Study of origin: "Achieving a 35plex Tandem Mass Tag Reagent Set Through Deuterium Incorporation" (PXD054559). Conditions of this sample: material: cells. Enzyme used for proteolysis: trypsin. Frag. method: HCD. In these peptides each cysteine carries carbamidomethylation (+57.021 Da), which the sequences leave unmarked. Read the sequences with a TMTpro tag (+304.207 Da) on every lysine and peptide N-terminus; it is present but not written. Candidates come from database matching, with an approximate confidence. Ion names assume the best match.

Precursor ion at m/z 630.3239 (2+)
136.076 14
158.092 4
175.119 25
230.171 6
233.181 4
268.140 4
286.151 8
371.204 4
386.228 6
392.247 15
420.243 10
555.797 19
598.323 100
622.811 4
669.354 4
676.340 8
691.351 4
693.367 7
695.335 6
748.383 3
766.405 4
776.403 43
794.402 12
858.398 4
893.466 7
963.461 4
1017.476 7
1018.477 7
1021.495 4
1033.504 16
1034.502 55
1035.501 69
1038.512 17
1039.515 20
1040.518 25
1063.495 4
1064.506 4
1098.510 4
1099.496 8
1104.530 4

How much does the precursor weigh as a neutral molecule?
1258.633 Da; that is (m/z − 1.00728) times 2.

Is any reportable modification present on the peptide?
Yes. Modification list: oxidation on M2.

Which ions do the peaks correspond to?
- 175.119: y1
- 693.367: y5
- 420.243: b1
- 695.335: b3
- 858.398: b4
- 158.092: y1-NH3
- 286.151: y2-NH3
- 676.340: y5-NH3
- 776.403: y6-CH4SO
- 794.402: b4-CH4SO
- 893.466: b5-CH4SO
- 392.247: a1
- 598.323: p-CH4SO²⁺
- 136.076: immonium Y

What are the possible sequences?
* DM(+15.99)QYVQR [0.99]

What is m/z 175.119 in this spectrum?
Peak at m/z 175.119, assigned y1: the last residue (R), charge 1+.